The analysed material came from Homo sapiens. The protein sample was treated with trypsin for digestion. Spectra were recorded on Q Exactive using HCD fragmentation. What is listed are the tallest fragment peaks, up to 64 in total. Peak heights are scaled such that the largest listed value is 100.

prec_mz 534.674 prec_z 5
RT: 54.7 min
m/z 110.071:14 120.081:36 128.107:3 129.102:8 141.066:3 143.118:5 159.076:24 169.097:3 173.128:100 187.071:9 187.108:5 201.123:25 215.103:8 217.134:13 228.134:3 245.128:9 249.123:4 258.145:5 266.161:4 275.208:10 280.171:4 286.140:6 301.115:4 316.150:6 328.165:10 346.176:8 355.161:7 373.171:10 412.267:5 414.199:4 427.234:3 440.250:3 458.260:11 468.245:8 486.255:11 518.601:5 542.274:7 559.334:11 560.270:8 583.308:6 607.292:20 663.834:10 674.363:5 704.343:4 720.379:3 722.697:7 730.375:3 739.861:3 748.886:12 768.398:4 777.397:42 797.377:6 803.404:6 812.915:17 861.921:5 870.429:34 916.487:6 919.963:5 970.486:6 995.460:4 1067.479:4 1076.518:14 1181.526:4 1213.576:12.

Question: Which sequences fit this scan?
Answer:
* SLDGIPFTVDAGGLIHC[Carbamidomethyl]IEDFHKK 99%

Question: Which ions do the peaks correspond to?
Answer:
- y2, 275.208
- y3, 412.267
- y4, 559.334
- y4++, 280.171
- y5, 674.363
- y6, 803.404
- y7, 916.487
- y8, 1076.518
- y9, 1213.576
- y9++, 607.292
- y10++, 663.834
- y11++, 720.379
- y12++, 748.886
- y13++, 777.397
- y13+++, 518.601
- y14++, 812.915
- y14+++, 542.274
- y15++, 870.429
- y16++, 919.963
- y17++, 970.486
- b2, 201.123
- b3, 316.150
- b4, 373.171
- b5, 486.255
- b6, 583.308
- b7, 730.375
- y1-H2O, 129.102
- y13-H2O++, 768.398
- y15-NH3++, 861.921
- b4-H2O, 355.161
- b5-H2O, 468.245
- a2, 173.128
- a5, 458.260
- int(DA-CO), 159.076
- int(DA), 187.071
- int(VD-CO), 187.108
- int(VD), 215.103
- int(PF-CO), 217.134
- int(GGL), 228.134
- int(PF), 245.128
- int(FT), 249.123
- int(HK), 266.161
- int(LDG), 286.140
- int(DAGG), 301.115
- int(PFT-H2O), 328.165
- int(PFT), 346.176
- int(PFTVD), 560.270
- Imm-H, 110.071
- Imm-F, 120.081

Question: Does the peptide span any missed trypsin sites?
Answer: The sequence shows 1: after K23.

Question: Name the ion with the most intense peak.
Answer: m/z 173.128 is due to a2, that is, the first 2 residues (SL), charge 1+, minus CO.

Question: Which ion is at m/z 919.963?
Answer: The identity of the m/z 919.963 peak is y16++: the last 16 residues (VDAGGLIHCIEDFHKK), charge 2+.